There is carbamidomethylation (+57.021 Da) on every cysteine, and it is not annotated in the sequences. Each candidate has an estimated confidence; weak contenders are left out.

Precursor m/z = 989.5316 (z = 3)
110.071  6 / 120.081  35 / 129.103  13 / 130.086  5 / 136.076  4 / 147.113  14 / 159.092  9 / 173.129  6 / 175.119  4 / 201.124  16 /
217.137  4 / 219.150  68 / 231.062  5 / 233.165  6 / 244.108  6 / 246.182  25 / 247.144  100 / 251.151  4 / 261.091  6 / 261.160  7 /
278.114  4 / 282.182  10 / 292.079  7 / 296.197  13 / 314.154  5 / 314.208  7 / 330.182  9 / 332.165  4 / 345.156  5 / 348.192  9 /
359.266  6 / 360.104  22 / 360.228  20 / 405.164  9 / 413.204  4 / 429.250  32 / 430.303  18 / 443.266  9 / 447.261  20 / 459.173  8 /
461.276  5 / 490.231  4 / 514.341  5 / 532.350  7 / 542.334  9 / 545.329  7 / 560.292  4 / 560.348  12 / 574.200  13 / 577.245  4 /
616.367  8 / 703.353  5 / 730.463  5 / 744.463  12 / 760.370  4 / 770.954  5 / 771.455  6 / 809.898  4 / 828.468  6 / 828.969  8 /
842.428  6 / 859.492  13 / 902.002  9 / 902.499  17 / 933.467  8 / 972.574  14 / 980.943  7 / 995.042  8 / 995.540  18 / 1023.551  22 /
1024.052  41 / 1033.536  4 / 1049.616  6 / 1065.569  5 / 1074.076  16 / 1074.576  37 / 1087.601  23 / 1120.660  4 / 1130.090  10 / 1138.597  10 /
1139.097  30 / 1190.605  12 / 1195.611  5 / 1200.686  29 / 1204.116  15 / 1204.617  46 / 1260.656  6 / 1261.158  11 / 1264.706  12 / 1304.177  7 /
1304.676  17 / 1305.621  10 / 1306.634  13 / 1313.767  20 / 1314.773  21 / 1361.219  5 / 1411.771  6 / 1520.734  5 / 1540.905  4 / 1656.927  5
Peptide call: VFLSLMETGWFDNLLLDIDKADAIVK [99%]
Modifications: none | Calculated mass: 2965.5511 Da | Error: +7.4 ppm | Share of listed intensity explained: 74% | Bonds covered: 23 of 25 | Protein match: Serrate RNA effector molecule homolog (SRRT, Q9BXP5) | Organism: Homo sapiens | Precursor neutral mass: 2965.573 Da
Interpreted peaks: 147.11 [y1]; 246.18 [y2]; 359.27 [y3]; 430.30 [y4]; 545.33 [y5]; 616.37 [y6]; 744.46 [y7]; 859.49 [y8]; 972.57 [y9]; 1087.60 [y10]; 1200.69 [y11]; 1313.77 [y12]; 1540.91 [y14]; 770.95 [y14^2]; 828.47 [y15^2]; 902.00 [y16^2]; 995.04 [y17^2]; 1023.55 [y18^2]; 1074.08 [y19^2]; 1138.60 [y20^2]; 1204.12 [y21^2]; 1260.66 [y22^2]; 1304.18 [y23^2]; 247.14 [b2]; 360.23 [b3]; 447.26 [b4]; 560.35 [b5]; 129.10 [y1-H2O]; 130.09 [y1-NH3]; 1065.57 [y19-NH3^2]; 1130.09 [y20-NH3^2]; 1195.61 [y21-NH3^2]; 429.25 [b4-H2O]; 542.33 [b5-H2O]; 219.15 [a2]; 532.35 [a5]; 173.13 [internal LS-CO]; 201.12 [internal LS]; 233.17 [internal FL-CO]; 244.11 [internal GW]; 261.09 [internal ME]; 261.16 [internal FL]; 296.20 [internal LSL-H2O]; 314.15 [internal SLM-H2O]; 314.21 [internal LSL]; 330.18 [internal FLS-H2O]; 332.17 [internal SLM]; 345.16 [internal TGW]; 348.19 [internal FLS]; 461.28 [internal FLSL]; 490.23 [internal FDNL]; 120.08 [imm F]; 159.09 [imm W]; 771.46 [y14^2+i]; 828.97 [y15^2+i]; 902.50 [y16^2+i]; 995.54 [y17^2+i]; 1024.05 [y18^2+i]; 1074.58 [y19^2+i]; 1261.16 [y22^2+i]; 1304.68 [y23^2+i]; 1314.77 [y12+i]

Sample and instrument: Organism of origin: Homo sapiens. Proteins were subjected to digestion with trypsin. These are HCD spectra.